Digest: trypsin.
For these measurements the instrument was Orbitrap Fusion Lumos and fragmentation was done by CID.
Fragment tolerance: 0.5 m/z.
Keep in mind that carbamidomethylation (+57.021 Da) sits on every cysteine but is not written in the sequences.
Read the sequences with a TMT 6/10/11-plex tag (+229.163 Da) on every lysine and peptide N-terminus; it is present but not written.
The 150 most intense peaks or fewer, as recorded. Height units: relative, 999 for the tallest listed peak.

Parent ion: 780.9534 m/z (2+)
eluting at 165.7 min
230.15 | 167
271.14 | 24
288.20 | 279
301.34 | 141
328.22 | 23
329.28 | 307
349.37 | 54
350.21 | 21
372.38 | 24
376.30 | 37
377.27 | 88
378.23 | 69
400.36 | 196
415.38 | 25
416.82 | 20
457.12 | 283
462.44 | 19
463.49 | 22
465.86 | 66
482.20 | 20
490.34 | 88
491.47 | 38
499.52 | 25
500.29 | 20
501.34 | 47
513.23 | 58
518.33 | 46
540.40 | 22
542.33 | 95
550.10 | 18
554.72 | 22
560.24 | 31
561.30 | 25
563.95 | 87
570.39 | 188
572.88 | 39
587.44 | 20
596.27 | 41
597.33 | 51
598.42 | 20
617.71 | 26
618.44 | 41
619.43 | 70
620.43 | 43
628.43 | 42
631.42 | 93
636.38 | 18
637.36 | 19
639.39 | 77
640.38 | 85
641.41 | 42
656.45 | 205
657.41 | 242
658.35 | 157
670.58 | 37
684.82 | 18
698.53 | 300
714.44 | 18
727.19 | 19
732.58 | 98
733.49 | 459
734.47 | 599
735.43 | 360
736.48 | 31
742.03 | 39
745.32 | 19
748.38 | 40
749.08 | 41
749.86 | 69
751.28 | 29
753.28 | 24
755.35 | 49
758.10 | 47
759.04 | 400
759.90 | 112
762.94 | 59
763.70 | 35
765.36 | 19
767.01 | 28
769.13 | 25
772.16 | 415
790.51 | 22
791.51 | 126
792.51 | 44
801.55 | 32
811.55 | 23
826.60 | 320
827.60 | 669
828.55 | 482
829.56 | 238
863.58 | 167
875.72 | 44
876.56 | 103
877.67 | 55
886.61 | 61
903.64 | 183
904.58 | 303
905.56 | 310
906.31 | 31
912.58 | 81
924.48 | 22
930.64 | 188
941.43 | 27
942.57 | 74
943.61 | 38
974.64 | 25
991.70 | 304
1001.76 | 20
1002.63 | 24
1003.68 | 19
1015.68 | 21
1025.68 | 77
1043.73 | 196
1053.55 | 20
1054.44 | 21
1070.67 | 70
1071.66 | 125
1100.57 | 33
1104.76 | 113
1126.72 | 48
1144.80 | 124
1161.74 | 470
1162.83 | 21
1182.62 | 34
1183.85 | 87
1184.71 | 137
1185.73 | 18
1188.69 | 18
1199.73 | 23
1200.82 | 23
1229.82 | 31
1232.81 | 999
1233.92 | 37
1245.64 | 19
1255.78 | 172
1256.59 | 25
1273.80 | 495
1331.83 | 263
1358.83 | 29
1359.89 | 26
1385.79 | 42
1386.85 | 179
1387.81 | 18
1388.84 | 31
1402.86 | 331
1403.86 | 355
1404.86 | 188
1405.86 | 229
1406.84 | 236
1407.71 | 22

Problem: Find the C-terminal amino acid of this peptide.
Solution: That is arginine (R).

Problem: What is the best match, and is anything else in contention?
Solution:
1) VAGLQMTLTELR, 99%

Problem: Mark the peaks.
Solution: 1232.81 y11; 1273.80 b10; 1161.74 y10; 772.16 p-H2O^2; 329.28 b1; 991.70 y8; 698.53 b5; 288.20 y2; 1043.73 b8; 400.36 b2; 570.39 b4; 930.64 b7; 1386.85 b11; 1255.78 b10-H2O; 863.58 y7; 301.34 a1; 1144.80 b9; 1104.76 y9; 732.58 y6; 631.42 y5; 912.58 b7-H2O; 1025.68 b8-H2O; 1126.72 b9-H2O; 501.34 y4-NH3; 518.33 y4; 670.58 a5; 1233.92 y11 M+1; 801.55 a6; 1358.83 a11; 1256.59 b10-H2O M+1; 974.64 y8-NH3; 372.38 a2; 811.55 b6-H2O; 1162.83 y10 M+1; 1015.68 a8; 1387.81 b11 M+1

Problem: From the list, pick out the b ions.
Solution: b1, b2, b4, b5, b7, b8, b9, b10 and b11.

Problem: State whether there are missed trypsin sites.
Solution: No.

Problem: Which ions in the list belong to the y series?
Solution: y2, y4, y5, y6, y7, y8, y9, y10 and y11.

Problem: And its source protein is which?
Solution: Lysine-specific demethylase 5C (KDM5C, P41229), residues 843 to 854.